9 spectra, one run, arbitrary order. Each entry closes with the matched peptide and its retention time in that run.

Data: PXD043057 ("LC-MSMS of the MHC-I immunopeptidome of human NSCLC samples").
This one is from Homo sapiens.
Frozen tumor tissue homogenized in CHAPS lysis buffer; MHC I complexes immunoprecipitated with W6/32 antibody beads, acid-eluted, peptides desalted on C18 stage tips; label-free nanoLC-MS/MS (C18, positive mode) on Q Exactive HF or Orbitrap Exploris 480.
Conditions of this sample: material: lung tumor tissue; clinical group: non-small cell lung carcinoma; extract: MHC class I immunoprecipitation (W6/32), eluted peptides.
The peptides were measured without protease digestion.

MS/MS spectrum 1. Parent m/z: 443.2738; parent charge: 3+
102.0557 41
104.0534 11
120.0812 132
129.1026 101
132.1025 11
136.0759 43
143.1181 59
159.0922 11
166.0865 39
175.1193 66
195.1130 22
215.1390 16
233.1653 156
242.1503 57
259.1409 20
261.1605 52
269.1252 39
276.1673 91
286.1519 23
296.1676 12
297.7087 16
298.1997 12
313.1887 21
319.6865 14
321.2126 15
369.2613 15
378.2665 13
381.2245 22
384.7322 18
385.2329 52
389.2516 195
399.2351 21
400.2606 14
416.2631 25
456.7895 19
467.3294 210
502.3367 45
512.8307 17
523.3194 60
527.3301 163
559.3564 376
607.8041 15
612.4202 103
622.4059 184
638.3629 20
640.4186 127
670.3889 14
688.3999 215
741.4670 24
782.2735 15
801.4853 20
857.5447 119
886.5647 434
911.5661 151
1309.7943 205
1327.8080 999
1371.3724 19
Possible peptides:
* ERIKLEGIITR	99%
Fragment annotation: 102.0557 -> a(1), 175.1193 -> y(1), 259.1409 -> y(2)-NH3, 269.1252 -> b(2)-NH3, 276.1673 -> y(2), 286.1519 -> b(2), 381.2245 -> b(3)-H2O, 385.2329 -> b(6)++, 389.2516 -> y(3), 399.2351 -> b(3), 400.2606 -> y(10)+++, 502.3367 -> y(4), 512.8307 -> y(9)-H2O++, 527.3301 -> b(4), 559.3564 -> y(5), 612.4202 -> a(5), 622.4059 -> b(5)-H2O, 640.4186 -> b(5), 670.3889 -> y(6)-H2O, 688.3999 -> y(6), 801.4853 -> y(7), 911.5661 -> y(8)-H2O, 1327.8080 -> p
Recorded at 59.9 min

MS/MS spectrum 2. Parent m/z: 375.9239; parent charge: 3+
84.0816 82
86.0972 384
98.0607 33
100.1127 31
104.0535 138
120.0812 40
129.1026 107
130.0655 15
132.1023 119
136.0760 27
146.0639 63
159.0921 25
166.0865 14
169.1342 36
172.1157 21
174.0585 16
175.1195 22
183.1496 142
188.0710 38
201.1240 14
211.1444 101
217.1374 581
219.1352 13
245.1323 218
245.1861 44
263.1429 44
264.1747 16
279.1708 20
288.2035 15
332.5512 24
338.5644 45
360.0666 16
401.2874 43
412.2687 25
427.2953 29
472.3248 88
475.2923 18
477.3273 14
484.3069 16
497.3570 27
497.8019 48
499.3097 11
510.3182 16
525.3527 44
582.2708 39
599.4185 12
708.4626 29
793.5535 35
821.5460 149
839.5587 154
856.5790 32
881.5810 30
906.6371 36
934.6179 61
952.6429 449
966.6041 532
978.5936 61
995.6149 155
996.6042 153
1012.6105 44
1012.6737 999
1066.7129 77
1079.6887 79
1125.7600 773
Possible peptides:
* LRTRVVLRI	99%
Fragment annotation: 86.0972 -> Imm-L/I, 132.1023 -> y(1), 264.1747 -> b(4)++, 288.2035 -> y(2), 401.2874 -> y(3), 510.3182 -> b(4)-NH3, 599.4185 -> y(5), 856.5790 -> y(7), 1012.6737 -> y(8), 1125.7600 -> p
Recorded at 59.9 min

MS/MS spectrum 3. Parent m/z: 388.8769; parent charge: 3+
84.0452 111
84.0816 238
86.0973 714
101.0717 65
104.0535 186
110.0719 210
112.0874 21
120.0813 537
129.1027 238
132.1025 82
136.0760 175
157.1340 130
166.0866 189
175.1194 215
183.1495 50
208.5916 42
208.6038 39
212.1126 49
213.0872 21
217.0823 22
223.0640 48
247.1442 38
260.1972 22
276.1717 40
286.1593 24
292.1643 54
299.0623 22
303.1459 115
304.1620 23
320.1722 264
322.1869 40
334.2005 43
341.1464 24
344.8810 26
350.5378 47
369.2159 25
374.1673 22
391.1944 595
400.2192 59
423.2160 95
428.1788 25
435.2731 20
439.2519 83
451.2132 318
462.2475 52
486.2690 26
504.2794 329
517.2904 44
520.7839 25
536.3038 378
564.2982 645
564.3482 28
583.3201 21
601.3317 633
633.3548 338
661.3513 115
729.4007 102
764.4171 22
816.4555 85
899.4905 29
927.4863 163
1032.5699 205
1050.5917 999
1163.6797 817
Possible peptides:
* YRMLPLSER	99%
Fragment annotation: 84.0452 -> Imm-E-H2O, 86.0973 -> Imm-L/I, 104.0535 -> Imm-M, 112.0874 -> Imm-R-NH3, 136.0760 -> Imm-Y, 175.1194 -> y(1), 217.0823 -> internal SE, 292.1643 -> y(5)-H2O++, 303.1459 -> b(2)-NH3, 304.1620 -> y(2), 320.1722 -> b(2), 374.1673 -> y(3)-NH3, 391.1944 -> y(3), 423.2160 -> a(3), 451.2132 -> b(3), 486.2690 -> y(4)-H2O, 504.2794 -> y(4), 536.3038 -> a(4), 564.2982 -> b(4), 583.3201 -> y(5)-H2O, 601.3317 -> y(5), 633.3548 -> a(5), 661.3513 -> b(5)
Recorded at 56.2 min

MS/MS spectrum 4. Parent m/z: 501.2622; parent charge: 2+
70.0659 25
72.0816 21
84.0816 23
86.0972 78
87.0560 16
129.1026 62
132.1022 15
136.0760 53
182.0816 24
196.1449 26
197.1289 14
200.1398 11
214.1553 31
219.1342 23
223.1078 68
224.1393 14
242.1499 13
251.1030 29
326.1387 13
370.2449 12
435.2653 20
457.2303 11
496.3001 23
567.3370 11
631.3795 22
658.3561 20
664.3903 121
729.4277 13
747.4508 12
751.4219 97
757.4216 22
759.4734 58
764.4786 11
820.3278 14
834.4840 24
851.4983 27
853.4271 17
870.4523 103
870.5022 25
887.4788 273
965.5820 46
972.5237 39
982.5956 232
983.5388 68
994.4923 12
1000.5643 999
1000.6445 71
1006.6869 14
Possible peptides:
* SYSPAHARL	99%
Fragment annotation: 70.0659 -> Imm-P, 86.0972 -> Imm-L/I, 132.1022 -> y(1), 136.0760 -> Imm-Y, 223.1078 -> a(2), 251.1030 -> b(2), 496.3001 -> y(4), 567.3370 -> y(5), 664.3903 -> y(6), 751.4219 -> y(7)
Recorded at 34.4 min

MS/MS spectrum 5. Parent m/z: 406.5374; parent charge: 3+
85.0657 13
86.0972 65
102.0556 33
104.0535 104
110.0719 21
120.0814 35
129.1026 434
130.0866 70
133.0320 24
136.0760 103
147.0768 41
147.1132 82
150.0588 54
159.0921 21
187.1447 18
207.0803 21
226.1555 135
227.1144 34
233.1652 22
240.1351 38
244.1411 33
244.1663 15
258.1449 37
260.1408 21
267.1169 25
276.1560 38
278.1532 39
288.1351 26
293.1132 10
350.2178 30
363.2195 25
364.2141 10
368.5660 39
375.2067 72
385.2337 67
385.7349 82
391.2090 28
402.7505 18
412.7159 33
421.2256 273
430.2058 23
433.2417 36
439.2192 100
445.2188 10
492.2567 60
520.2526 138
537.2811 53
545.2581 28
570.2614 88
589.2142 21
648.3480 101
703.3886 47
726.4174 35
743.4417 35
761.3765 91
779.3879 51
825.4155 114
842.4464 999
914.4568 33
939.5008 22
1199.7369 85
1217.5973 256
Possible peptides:
* SRFEKMYEK	99%
Fragment annotation: 102.0556 -> Imm-E, 104.0535 -> Imm-M, 120.0814 -> Imm-F, 129.1026 -> y(1)-H2O, 130.0866 -> y(1)-NH3, 136.0760 -> Imm-Y, 147.1132 -> y(1), 227.1144 -> b(2)-NH3, 244.1411 -> b(2), 258.1449 -> y(2)-H2O, 276.1560 -> y(2), 391.2090 -> b(3), 439.2192 -> y(3), 492.2567 -> a(4), 520.2526 -> b(4), 570.2614 -> y(4), 648.3480 -> b(5), 761.3765 -> b(6)-H2O, 779.3879 -> b(6), 1217.5973 -> p
Recorded at 28.6 min

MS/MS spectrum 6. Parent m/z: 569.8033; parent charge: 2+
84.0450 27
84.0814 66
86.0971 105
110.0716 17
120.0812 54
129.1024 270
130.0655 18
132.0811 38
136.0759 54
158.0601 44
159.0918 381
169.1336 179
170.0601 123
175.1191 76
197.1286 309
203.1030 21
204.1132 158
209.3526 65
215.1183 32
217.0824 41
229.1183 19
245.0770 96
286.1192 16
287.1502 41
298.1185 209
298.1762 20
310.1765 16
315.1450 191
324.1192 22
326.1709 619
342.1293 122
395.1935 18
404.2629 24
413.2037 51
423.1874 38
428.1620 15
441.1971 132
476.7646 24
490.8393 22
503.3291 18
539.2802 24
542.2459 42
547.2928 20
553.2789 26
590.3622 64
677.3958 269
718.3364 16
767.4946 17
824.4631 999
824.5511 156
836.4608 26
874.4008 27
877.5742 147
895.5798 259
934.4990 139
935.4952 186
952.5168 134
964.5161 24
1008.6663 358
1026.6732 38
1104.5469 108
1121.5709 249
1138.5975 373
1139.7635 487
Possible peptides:
* WQFSSVTKR	99%
Fragment annotation: 84.0450 -> Imm-Q-NH3, 84.0814 -> Imm-K-NH3, 120.0812 -> Imm-F, 159.0918 -> Imm-W, 175.1191 -> y(1), 287.1502 -> a(2), 298.1185 -> b(2)-NH3, 315.1450 -> b(2), 404.2629 -> y(3), 476.7646 -> y(8)++, 503.3291 -> y(4), 590.3622 -> y(5), 677.3958 -> y(6), 824.4631 -> y(7), 935.4952 -> y(8)-NH3, 952.5168 -> y(8), 1138.5975 -> p
Recorded at 54.8 min

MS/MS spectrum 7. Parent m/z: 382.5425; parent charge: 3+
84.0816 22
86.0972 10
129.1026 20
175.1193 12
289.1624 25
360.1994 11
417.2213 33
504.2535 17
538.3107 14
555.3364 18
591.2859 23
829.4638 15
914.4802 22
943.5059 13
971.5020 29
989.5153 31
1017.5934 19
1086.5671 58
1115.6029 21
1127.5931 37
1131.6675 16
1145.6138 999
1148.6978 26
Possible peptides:
* RRLESSGAGGR	99%
Fragment annotation: 86.0972 -> Imm-L/I, 175.1193 -> y(1), 289.1624 -> y(3), 360.1994 -> y(4), 417.2213 -> y(5), 504.2535 -> y(6), 538.3107 -> b(4)-NH3, 555.3364 -> b(4), 591.2859 -> y(7), 914.4802 -> b(9), 943.5059 -> a(10), 971.5020 -> b(10), 989.5153 -> y(10), 1145.6138 -> p
Recorded at 9.2 min

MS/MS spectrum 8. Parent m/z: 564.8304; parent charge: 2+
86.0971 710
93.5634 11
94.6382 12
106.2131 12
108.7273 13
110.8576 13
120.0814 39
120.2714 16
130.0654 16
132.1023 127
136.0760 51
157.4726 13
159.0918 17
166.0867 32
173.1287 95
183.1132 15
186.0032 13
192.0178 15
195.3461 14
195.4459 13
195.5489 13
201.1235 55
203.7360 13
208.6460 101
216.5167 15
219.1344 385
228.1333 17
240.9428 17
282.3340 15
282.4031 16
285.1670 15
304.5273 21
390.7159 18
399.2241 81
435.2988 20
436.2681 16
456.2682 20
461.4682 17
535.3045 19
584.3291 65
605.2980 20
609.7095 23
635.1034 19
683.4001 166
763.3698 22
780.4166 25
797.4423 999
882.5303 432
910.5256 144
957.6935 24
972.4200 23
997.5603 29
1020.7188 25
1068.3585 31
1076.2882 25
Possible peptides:
* QRIWVNISL	99%
Fragment annotation: 86.0971 -> Imm-L/I, 132.1023 -> y(1), 159.0918 -> Imm-W, 201.1235 -> y(2)-H2O, 219.1344 -> y(2), 228.1333 -> internal NI, 285.1670 -> b(2), 390.7159 -> b(6)-NH3++, 399.2241 -> b(6)++, 584.3291 -> b(4), 683.4001 -> b(5), 780.4166 -> b(6)-NH3, 797.4423 -> b(6), 882.5303 -> a(7), 910.5256 -> b(7), 997.5603 -> b(8)
Recorded at 97.1 min

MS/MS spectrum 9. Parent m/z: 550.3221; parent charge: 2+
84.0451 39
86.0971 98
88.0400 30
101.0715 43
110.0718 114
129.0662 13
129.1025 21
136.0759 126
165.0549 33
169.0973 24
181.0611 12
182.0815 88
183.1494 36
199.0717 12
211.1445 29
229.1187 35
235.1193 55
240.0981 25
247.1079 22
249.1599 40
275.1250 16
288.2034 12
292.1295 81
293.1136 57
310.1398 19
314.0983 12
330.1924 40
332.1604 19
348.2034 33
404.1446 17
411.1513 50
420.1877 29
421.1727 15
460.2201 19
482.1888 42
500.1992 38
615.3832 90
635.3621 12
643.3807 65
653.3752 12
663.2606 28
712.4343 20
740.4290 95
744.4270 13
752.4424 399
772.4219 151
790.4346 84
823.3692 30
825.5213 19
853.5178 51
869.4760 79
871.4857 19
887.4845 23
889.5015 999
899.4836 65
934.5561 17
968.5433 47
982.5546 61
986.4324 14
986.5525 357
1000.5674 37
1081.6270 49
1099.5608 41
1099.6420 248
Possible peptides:
* LPHHRVIEV	99%
Fragment annotation: 84.0451 -> Imm-E-H2O, 86.0971 -> Imm-L/I, 110.0718 -> Imm-H, 183.1494 -> a(2), 211.1445 -> b(2), 229.1187 -> y(2)-H2O, 235.1193 -> internal PH, 275.1250 -> internal HH, 330.1924 -> b(3)-H2O, 348.2034 -> b(3), 615.3832 -> y(5), 712.4343 -> a(6), 740.4290 -> b(6), 752.4424 -> y(6), 825.5213 -> a(7), 853.5178 -> b(7), 871.4857 -> y(7)-H2O, 889.5015 -> y(7), 968.5433 -> y(8)-H2O, 982.5546 -> b(8), 986.5525 -> y(8), 1099.6420 -> p
Recorded at 37.8 min